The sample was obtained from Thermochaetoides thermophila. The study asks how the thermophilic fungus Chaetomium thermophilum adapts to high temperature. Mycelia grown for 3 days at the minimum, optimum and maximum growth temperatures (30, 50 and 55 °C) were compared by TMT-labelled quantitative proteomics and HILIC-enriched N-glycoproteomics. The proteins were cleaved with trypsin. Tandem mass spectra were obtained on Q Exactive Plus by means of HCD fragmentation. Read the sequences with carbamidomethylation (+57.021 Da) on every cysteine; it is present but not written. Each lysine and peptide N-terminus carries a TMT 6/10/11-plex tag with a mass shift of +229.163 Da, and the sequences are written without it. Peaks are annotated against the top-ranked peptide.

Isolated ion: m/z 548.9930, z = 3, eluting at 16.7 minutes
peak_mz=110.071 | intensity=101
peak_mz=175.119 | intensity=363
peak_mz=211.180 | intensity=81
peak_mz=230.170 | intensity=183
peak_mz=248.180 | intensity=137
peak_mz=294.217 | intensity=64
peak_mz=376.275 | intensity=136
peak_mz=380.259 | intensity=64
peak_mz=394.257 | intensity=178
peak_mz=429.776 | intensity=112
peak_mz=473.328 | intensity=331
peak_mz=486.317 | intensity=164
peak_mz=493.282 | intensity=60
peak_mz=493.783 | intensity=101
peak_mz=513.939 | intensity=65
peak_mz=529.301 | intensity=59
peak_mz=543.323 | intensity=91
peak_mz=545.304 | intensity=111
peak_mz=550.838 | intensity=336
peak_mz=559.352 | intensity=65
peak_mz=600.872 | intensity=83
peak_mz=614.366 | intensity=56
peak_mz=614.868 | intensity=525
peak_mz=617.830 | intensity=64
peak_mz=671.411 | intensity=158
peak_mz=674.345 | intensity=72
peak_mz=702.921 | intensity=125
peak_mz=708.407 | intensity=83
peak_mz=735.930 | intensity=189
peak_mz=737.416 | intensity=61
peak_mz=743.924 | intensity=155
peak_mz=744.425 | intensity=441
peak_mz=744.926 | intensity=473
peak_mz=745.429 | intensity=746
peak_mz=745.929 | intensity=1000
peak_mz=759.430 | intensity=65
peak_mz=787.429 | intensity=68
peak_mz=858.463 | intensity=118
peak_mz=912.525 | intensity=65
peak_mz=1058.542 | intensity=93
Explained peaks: y(1) = 175.119 | whole tag = 230.170 | b(1)^2 = 294.217 | b(3)^2 = 394.257 | b(4)^2 = 429.776 | b(5)^2 = 486.317 | prec-NH3^3 = 543.323 | y(4) = 545.304 | b(6)^2 = 550.838 | b(7)^2 = 614.868 | b(8)^2 = 671.411 | y(5) = 674.345 | b(9)^2 = 735.930 | y(6) = 787.429 | y(7) = 858.463 | y(9) = 1058.542
Peptide call: KAEALEQIER
Estimated probability: 99%
Next best: n/a
PTMs: only the fixed ones
Calculated mass: 1643.9612 Da
Error: -2.5 ppm
Bond coverage: 8 of 9
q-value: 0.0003
Protein match: UBA domain-containing protein (CTHT_0065230, G0SG67)
Residues: 761-770
Taxon: Chaetomium thermophilum
Precursor neutral mass: 1643.957 Da